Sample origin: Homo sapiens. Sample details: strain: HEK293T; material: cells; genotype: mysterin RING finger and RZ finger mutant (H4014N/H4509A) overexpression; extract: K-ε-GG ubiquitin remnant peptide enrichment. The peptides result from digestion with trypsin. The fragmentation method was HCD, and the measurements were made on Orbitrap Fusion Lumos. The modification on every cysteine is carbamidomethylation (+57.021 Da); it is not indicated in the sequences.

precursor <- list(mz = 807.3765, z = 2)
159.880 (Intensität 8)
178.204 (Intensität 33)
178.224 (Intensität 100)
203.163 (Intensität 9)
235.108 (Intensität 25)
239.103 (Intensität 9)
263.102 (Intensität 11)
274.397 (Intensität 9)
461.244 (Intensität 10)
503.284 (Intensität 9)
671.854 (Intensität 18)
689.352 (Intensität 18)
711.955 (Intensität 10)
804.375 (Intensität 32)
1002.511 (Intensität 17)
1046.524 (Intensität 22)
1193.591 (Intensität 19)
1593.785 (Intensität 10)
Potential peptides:
1) DFSAFK[GG]DADNELK - 99%
Modified residues: a diglycine remnant of ubiquitin on K6
Monoisotopic mass: 1612.7369 Da
Precursor error: +0.9 ppm
Share of listed intensity explained: 37%
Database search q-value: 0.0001
From protein: Metal transporter CNNM4 (CNNM4, Q6P4Q7)
Location: 531-543
Species: Homo sapiens
Precursor neutral mass: 1612.738 Da
Ion assignments: 503.28 is y4, 689.35 is y6, 804.38 is y7, 1046.52 is y8, 1193.59 is y9, 263.10 is b2, 235.11 is a2